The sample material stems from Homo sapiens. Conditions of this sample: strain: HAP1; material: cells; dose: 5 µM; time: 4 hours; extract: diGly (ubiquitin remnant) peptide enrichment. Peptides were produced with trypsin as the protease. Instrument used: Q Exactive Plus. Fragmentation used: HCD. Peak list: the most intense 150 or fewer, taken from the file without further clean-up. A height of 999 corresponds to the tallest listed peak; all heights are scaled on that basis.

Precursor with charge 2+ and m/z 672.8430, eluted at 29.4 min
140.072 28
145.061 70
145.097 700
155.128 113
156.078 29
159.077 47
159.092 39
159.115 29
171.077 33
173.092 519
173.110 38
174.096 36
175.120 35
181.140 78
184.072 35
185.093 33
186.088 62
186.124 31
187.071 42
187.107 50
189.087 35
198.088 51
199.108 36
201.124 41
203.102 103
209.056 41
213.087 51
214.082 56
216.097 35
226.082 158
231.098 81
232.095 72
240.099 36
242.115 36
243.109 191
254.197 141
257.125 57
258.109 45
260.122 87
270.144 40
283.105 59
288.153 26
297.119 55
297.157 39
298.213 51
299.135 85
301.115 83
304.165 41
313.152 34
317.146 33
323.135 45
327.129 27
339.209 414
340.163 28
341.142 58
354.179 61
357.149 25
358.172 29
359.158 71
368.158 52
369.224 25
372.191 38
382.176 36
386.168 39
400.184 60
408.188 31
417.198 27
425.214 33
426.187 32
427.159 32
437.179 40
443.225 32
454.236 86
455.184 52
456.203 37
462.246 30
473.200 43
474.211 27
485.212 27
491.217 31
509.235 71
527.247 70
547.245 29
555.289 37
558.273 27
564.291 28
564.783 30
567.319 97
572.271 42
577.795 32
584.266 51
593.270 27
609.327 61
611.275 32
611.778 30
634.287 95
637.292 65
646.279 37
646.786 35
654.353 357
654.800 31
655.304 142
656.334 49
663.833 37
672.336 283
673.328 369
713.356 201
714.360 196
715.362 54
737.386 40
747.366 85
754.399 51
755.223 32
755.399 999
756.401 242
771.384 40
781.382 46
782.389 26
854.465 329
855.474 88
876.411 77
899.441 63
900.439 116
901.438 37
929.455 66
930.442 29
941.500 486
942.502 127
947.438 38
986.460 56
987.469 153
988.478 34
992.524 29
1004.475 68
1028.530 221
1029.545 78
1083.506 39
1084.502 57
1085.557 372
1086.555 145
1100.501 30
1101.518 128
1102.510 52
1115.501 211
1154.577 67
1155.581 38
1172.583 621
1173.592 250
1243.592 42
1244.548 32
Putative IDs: {"TASGSSVTSLDGTR(+6)": "secure, 99%"}
Modified residues: a heavy SILAC label on R14 | Formula: C46[13C]6H91N17O24 | Share of listed intensity explained: 53% | Bond coverage: 11 of 13 | Source protein: Protein NDRG1 (NDRG1, Q92597)
Ion assignments: 755.399 = y7, 145.097 = a2, 1172.583 = y12, 173.092 = b2, 941.500 = y9, 339.209 = y3, 1085.557 = y11, 654.353 = y6, 854.465 = y8, 1173.592 = y12 isotope, 756.401 = y7 isotope, 1028.530 = y10, 1086.555 = y11 isotope, 942.502 = y9 isotope, 567.319 = y5, 855.474 = y8 isotope, 260.122 = b3, 454.236 = y4, 299.135 = b4-H2O, 181.140 = y1, 232.095 = internal SGS, 145.061 = internal SG, 1154.577 = y12-H2O, 214.082 = internal SGS-H2O, 198.088 = internal ASG-H2O, 187.107 = internal SV, 159.077 = internal AS, 473.200 = b6-H2O, 572.271 = b7-H2O, 201.124 = internal VT, 737.386 = y7-H2O, 386.168 = b5-H2O, 1155.581 = y12-H2O isotope, 663.833 = parent-H2O^2, 174.096 = b2 isotope, 242.115 = b3-H2O, 189.087 = internal TS, 216.097 = internal ASG, 317.146 = b4, 171.077 = internal TS-H2O, 577.795 = y12-H2O^2, 462.246 = y9-H2O^2, 159.115 = internal SV-CO, 417.198 = internal TSLD